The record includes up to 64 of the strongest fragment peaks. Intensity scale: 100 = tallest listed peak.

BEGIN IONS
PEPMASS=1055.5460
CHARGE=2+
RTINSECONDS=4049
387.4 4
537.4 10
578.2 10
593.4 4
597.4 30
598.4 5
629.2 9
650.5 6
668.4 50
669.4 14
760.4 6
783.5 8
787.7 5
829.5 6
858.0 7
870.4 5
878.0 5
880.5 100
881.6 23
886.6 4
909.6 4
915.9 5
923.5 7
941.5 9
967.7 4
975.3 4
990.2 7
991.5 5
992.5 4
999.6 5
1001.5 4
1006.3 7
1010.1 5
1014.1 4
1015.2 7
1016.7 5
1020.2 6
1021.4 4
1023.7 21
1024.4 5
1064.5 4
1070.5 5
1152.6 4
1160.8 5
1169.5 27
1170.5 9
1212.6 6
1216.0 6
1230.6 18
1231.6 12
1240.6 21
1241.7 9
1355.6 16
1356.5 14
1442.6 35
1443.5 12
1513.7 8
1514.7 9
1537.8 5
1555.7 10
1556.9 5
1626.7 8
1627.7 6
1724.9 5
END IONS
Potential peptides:
1. ELLQALSDAEC(+57.02)PDAPLLVR	0.99
PTMs: carbamidomethylation on C11
Chemical formula: C91H152N24O31S
Monoisotopic mass: 2109.0776 Da
Mass error: -0.1 ppm
Share of listed intensity explained: 72%
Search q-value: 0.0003
Protein: Uncharacterized protein (TCDM_06825, V5BFQ6)
Protein positions: 70-88
Taxon: Trypanosoma cruzi
Precursor neutral mass: 2109.077 Da
Order not fixed by the main ion series: E1-L3, L6-S7, D13-A14, P15-L16, L17-R19
Peaks accounted for:
* 387.4 = y3
* 537.4 = b5-H2O
* 597.4 = y5
* 598.4 = y5 isotope
* 668.4 = y6 or b6
* 783.5 = y7
* 870.4 = b8
* 878.0 = y16++
* 880.5 = y8
* 881.6 = y8 isotope
* 923.5 = b9-H2O
* 941.5 = b9
* 1023.7 = y9-NH3
* 1070.5 = b10
* 1152.6 = y10-NH3
* 1169.5 = y10
* 1170.5 = y10 isotope
* 1212.6 = b11-H2O
* 1230.6 = b11
* 1231.6 = b11 isotope
* 1240.6 = y11
* 1241.7 = y11 isotope
* 1355.6 = y12
* 1356.5 = y12 isotope
* 1442.6 = y13 or b13
* 1513.7 = b14
* 1514.7 = b14 isotope
* 1537.8 = y14-H2O
* 1555.7 = y14
* 1626.7 = y15
* 1627.7 = y15 isotope

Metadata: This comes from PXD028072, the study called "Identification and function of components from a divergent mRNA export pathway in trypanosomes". Source species: Trypanosoma cruzi Dm28c. Sample details: strain: Dm28c; treatment: pull-down bait TcSub2. Proteolytic enzyme: trypsin. Mass spectrometer used: LTQ Orbitrap XL ETD. Fragment m/z values are accurate only to about 0.5.